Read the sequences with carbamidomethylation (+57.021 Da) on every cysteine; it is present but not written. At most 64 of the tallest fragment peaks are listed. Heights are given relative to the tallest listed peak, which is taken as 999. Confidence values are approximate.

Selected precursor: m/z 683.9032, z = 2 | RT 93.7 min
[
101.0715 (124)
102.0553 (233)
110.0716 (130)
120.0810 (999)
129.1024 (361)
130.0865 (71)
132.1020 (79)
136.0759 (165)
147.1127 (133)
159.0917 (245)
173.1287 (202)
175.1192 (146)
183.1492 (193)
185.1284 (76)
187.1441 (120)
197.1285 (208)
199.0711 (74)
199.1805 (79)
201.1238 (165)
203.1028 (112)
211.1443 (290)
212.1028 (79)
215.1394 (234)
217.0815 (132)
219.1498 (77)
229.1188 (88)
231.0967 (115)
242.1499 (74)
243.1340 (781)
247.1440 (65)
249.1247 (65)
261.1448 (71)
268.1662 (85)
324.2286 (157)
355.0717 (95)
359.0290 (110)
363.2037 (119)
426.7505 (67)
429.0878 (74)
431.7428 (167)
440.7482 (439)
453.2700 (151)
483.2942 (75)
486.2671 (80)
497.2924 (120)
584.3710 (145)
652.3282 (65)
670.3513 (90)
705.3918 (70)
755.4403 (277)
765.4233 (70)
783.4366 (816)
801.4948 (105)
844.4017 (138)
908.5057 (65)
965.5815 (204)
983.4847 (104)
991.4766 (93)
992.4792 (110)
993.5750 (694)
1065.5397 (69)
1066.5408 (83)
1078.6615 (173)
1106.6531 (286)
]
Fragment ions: 132.1020 -> y1, 261.1448 -> y2, 584.3710 -> y5, 215.1394 -> b2, 486.2671 -> b4, 670.3513 -> b6, 783.4366 -> b7, 440.7482 -> b8++, 993.5750 -> b9, 497.2924 -> b9++, 1106.6531 -> b10, 243.1340 -> y2-H2O, 197.1285 -> b2-H2O, 765.4233 -> b7-H2O, 431.7428 -> b8-H2O++, 187.1441 -> a2, 755.4403 -> a7, 965.5815 -> a9, 1078.6615 -> a10, 324.2286 -> internal LPL, 453.2700 -> internal PLLE, 102.0553 -> imm. E
Matches:
1) TLRDPSLPLLEL (prob. 99%)
Modifications: none; Elemental formula: C62H107N15O19; Precursor error: +3.7 ppm; Share of listed intensity explained: 49%; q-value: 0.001; Termini: one end was not made by the enzyme; Order not fixed by the main ion series: T1-L2, R3-D4, P5-S6

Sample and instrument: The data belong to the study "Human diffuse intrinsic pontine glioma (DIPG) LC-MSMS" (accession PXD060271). The analysed material came from Homo sapiens. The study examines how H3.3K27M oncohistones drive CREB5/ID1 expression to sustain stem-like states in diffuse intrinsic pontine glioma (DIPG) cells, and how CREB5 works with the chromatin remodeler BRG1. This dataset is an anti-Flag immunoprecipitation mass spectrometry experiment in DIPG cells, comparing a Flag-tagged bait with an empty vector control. Sample conditions: material: cells; extract: anti-Flag immunoprecipitation. Digestion enzyme: trypsin. The instrument was Q Exactive HF, and the fragmentation method was HCD.